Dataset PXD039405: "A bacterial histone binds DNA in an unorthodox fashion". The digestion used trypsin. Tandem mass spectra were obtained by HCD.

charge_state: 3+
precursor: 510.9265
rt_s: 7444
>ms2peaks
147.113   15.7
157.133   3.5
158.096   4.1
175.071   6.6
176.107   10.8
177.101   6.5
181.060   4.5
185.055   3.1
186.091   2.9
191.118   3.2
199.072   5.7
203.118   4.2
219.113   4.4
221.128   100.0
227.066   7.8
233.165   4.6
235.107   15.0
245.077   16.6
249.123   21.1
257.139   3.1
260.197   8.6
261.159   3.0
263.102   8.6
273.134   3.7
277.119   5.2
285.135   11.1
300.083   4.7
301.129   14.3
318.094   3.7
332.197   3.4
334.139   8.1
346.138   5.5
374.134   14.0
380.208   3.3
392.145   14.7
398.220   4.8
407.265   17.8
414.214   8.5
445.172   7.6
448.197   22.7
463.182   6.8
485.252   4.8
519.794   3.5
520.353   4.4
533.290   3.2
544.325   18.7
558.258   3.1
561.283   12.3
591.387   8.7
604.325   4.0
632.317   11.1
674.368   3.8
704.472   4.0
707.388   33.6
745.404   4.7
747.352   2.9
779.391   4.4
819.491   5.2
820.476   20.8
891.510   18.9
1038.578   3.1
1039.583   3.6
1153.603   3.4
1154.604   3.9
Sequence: TFEDFAIYHFIK
Match confidence: high, 99%
Other candidates: none
Chemical formula: C76H103N15O19
Matched intensity: 78%
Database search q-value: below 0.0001
Source protein: Putative periplasmic protease (Bd1271, Q6MNI3)
Residues: 95-106
Protein's organism: Bdellovibrio bacteriovorus
Peaks accounted for: 147.113 [y1]; 260.197 [y2]; 407.265 [y3]; 544.325 [y4]; 707.388 [y5]; 820.476 [y6]; 891.510 [y7]; 1038.578 [y8]; 519.794 [y8++]; 1153.603 [y9]; 249.123 [b2]; 221.128 [a2]; 191.118 [int FA-CO]; 219.113 [int FA]; 227.066 [int ED-H2O]; 233.165 [int FI-CO]; 235.107 [int DF-CO]; 245.077 [int ED]; 257.139 [int HF-CO]; 261.159 [int FI]; 263.102 [int DF]; 273.134 [int YH-CO]; 277.119 [int FE]; 285.135 [int HF]; 301.129 [int YH]; 332.197 [int FAI]; 334.139 [int DFA]; 374.134 [int FED-H2O]; 392.145 [int FED]; 398.220 [int HFI]; 414.214 [int IYH]; 448.197 [int YHF]; 463.182 [int EDFA]; 485.252 [int AIYH]; 561.283 [int IYHF]; 1039.583 [y8 isotope]; 1154.604 [y9 isotope]